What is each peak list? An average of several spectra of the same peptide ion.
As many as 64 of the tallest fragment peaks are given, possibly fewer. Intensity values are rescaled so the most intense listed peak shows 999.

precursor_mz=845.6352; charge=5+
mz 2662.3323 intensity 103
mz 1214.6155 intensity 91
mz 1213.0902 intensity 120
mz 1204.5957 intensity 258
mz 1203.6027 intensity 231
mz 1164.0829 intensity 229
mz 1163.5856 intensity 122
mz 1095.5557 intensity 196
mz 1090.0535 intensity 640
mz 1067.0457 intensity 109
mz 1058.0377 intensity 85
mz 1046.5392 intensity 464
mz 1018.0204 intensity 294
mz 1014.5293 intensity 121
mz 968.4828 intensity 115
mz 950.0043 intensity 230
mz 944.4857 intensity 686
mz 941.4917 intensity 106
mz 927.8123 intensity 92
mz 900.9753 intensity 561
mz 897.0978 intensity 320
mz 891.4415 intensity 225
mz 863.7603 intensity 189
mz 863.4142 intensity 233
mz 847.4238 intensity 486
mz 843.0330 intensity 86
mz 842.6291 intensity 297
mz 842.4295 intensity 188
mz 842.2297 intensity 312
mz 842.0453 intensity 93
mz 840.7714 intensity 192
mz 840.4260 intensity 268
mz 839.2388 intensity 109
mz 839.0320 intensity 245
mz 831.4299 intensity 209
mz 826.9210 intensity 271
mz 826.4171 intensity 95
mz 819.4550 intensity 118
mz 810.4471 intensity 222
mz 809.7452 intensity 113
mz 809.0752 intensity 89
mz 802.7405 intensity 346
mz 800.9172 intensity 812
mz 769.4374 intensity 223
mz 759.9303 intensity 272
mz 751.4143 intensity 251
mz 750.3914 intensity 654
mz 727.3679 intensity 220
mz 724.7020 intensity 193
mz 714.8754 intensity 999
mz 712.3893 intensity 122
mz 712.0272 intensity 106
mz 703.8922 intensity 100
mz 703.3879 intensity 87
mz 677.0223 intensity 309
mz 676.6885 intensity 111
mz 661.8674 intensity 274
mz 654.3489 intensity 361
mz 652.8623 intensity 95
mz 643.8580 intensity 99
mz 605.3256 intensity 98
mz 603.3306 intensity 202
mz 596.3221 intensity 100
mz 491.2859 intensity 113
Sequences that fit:
* ESGPALVKPTQTLTLTC(+57.02)TFSGFSLSTAGM(+15.99)SVGWIRQPPGK, probability 85%
* anything else, probability 15%
Elemental formula: C187H299N49O58S2 | Residues the ladder does not order: E1-V7, K8-T12, L15-T16, L24-S25, G28-G32, W33-K40
Interpreted peaks:
  491.2859 y8^2
  714.8754 y13^2
  750.3914 y14^2
  800.9172 y15^2
  900.9753 y17^2
  944.4857 y18^2
  1018.0204 y19^2
  1046.5392 y20^2
  1090.0535 y21^2
  1163.5856 y22^2
  809.7452 y23^3
  654.3489 b7
  605.3256 b12^2
  661.8674 b13^2
  712.3893 b14^2
  819.4550 b16^2
  950.0043 b18^2
  1067.0457 b20^2
  1095.5557 b21^2
  596.3221 b12-H2O^2
  652.8623 b13-H2O^2
  703.3879 b14-H2O^2
  759.9303 b15-H2O^2
  810.4471 b16-H2O^2
  941.4917 b18-NH3^2
  1014.5293 b19-H2O^2
  1058.0377 b20-H2O^2
  1203.6027 b23-H2O^2
  842.0453 precursor-H2O^5
  842.2297 precursor-NH3^5
  703.8922 b14-H2O^2 13C
  842.4295 precursor-NH3^5 13C
  842.6291 precursor-NH3^5 13C2
  1164.0829 y22^2 13C

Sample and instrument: The peptide ions were fragmented by HCD.